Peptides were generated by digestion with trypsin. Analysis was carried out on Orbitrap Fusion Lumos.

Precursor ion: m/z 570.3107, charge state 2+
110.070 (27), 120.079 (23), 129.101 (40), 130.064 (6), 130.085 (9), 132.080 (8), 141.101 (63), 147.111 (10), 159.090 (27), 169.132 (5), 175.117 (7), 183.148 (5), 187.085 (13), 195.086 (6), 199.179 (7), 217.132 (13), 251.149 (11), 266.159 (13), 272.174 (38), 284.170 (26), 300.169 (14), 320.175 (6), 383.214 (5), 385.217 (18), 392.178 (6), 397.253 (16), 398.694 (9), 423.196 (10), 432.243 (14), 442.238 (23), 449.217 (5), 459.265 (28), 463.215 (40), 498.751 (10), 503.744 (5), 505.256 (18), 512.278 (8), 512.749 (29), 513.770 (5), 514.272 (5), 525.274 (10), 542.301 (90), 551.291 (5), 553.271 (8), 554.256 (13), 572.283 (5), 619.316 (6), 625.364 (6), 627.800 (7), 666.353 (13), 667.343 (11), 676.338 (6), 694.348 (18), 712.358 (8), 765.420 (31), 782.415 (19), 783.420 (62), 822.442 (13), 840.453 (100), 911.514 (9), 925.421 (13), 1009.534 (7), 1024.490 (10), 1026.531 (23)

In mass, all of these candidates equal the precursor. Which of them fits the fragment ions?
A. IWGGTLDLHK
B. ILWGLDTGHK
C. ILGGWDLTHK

The answer is A, IWGGTLDLHK. Match counts for b and y ions: 9 for A, 5 for B and 5 for C.

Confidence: 0.99
Explained peaks:
- y1, 147.111
- y2, 284.170
- y3, 397.253
- y4, 512.278
- y5, 625.364
- y8, 840.453
- y9, 1026.531
- y9^2+, 513.770
- b2, 300.169
- y1-18, 129.101
- y1-17, 130.085
- y2-18, 266.159
- y7-18, 765.420
- y7-18^2+, 383.214
- y8-18, 822.442
- y9-17^2+, 505.256
- a2, 272.174
- H immonium, 110.070
- W immonium, 159.090
- y9^2+ isotope, 514.272
Another precursor seems to contribute: AAHHHIEEVFTPFPVHGLDK, 4+, precursor 571.04. Ions: y4 432.243, b5 554.256, b6 667.343, b8 925.421, y9 1009.534, b9 1024.490